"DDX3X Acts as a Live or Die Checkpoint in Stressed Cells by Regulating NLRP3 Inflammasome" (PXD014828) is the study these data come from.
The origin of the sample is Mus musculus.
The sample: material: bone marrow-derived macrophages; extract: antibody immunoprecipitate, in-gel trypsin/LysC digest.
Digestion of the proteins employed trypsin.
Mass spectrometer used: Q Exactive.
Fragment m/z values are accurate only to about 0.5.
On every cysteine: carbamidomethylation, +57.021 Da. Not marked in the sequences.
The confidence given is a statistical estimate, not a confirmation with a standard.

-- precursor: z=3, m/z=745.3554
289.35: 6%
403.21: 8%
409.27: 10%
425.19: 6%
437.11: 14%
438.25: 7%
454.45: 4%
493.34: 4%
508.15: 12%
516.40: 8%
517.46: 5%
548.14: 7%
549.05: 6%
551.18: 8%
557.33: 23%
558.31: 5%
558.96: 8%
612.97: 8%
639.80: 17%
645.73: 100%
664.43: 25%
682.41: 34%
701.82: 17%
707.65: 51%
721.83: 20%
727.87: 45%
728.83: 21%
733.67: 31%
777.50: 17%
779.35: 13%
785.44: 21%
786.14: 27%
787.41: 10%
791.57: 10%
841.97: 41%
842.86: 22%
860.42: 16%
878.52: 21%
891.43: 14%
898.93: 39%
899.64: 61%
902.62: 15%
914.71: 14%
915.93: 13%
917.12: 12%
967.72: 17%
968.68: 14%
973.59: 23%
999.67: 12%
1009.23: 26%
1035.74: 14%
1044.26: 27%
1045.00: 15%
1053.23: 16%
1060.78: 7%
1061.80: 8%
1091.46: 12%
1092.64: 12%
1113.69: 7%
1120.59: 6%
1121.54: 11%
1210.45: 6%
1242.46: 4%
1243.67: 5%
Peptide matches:
1. LGEHNINVLEGNEQFVNAAK and a calcium ion in place of two protons (+37.947 Da), position not fixed by the fragments | probable
Precursor neutral mass: 2233.044 Da
Ion assignments: {"y3": 289.35, "y4": 403.21, "a4": 409.27, "b4": 437.11, "b5": 551.18, "b12++ or y17+++": 645.73, "b6": 664.43, "y19+++": 707.65, "y7": 777.50, "y14++": 786.14, "b8-NH3": 860.42, "y16++": 899.64, "b17++ or b9-NH3": 973.59, "b18++": 1009.23}